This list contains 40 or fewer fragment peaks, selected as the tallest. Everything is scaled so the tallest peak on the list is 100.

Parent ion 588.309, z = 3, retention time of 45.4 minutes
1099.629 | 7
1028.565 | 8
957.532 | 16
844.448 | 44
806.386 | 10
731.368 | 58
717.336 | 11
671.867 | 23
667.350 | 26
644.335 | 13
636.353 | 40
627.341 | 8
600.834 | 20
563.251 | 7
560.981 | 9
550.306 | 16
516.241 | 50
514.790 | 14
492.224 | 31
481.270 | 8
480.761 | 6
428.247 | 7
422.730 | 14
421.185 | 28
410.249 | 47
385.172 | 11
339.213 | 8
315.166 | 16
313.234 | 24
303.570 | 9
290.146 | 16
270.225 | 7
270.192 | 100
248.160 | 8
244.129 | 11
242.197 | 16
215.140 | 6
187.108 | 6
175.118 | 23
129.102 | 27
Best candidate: RLC[+47.9847]AATAAILSKPEDR (fairly high, 90%)
Modified residues: trioxidation on C3
Elemental formula: C72H127N23O26S
Theoretical neutral mass: 1761.9043 Da
Share of listed intensity explained: 73%
Bonds covered: 13 of 15
Residues whose order the peaks leave open: R1-L2, P13-E14
Assigned peaks: 175.118 [y1+], 242.197 [a2+], 244.129 [AAT internal], 270.192 [b2+], 290.146 [y2+], 315.166 [AATA internal], 421.185 [b3+], 422.730 [y7++], 492.224 [b4+], 514.790 [y9++], 516.241 [y4+], 550.306 [y10++], 563.251 [b5+], 600.834 [y11++], 627.341 [y12-H2O++], 636.353 [y12++], 644.335 [y5+], 671.867 [y13++], 717.336 [b7-H2O+], 731.368 [y6+], 806.386 [b8+], 844.448 [y7+], 957.532 [y8+], 1028.565 [y9+]

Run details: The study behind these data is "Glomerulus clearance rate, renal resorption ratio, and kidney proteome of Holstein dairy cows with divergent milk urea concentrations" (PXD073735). organism=Bos taurus. Experimental condition: strain: German Holstein; material: kidney cortex and medulla; medium: total mixed ration, 15% crude protein. The protease used was trypsin. Measurements were performed with Q Exactive HF as the instrument.